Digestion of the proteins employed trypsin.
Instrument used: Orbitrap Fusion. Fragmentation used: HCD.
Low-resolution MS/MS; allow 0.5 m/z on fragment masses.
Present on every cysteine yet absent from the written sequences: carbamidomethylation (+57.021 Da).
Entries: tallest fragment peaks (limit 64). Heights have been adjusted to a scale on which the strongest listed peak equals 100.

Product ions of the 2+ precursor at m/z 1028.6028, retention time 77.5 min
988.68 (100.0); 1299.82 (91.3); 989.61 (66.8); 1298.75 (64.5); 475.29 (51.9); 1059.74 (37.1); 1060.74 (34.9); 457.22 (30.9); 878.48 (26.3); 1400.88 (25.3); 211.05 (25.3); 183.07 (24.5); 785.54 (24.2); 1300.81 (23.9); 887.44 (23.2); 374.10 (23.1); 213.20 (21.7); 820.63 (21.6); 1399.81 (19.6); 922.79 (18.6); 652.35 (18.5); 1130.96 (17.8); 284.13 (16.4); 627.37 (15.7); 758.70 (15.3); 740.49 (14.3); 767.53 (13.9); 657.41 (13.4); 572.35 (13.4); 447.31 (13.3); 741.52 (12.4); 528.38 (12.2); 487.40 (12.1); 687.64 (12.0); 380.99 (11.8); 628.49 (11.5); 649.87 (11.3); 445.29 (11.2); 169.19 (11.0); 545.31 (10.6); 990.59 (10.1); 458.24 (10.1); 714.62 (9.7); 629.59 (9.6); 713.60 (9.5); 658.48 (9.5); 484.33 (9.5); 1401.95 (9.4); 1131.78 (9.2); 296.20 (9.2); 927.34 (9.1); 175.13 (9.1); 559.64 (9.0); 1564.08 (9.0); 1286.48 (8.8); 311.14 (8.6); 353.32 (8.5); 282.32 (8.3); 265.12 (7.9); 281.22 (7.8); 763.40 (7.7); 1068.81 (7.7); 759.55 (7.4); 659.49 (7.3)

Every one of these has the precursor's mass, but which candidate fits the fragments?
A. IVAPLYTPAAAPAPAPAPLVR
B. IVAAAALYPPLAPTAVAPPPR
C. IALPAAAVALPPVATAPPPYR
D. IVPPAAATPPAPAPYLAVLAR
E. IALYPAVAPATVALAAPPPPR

A fits best. Matching the b and y ions to the spectrum gives 18 for A, 6 for B, 4 for C, 4 for D and 6 for E.

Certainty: very high, 99%
Annotated peaks: 175.13 y1 | 213.20 b2 | 284.13 b3 | 353.32 a4 | 484.33 y4 | 649.87 y14(2+) | 652.35 y6 | 657.41 b6 | 740.49 b7-18 | 758.70 b7 | 759.55 b7 13C | 820.63 y8 | 922.79 y19(2+) | 988.68 y10 | 989.61 y10 13C | 1059.74 y11 | 1068.81 b11 | 1130.96 y12 | 1131.78 y12 13C | 1298.75 y14 | 1399.81 y15